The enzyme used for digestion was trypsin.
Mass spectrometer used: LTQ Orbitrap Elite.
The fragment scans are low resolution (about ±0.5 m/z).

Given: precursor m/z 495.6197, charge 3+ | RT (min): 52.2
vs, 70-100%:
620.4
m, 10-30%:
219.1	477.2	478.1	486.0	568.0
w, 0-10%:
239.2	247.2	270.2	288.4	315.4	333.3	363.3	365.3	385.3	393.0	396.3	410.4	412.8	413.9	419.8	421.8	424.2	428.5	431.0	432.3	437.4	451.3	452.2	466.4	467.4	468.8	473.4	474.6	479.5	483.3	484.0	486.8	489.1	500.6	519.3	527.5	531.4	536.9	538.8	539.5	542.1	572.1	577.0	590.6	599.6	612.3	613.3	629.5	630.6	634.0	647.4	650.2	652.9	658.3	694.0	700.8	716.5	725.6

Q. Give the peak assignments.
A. 333.3 = y3; 432.3 = y4; 519.3 = y5; 437.4 = y8 2+; 599.6 = y11 2+; 385.3 = b4; 725.6 = b7; 484.0 = b9 2+; 568.0 = b11-H2O 2+; 478.1 = y9-H2O 2+ or y9-NH3 2+

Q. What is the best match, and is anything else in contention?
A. TSVPQVLLQSVASR
Match confidence: near certain, 99%
Next best: none in contention

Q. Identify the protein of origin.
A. Uncharacterized protein (Tb09.211.0950, Q38E61), residues 646 to 659.

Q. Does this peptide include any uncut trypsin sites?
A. No site was missed.

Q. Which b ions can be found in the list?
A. b4, b7 and b9.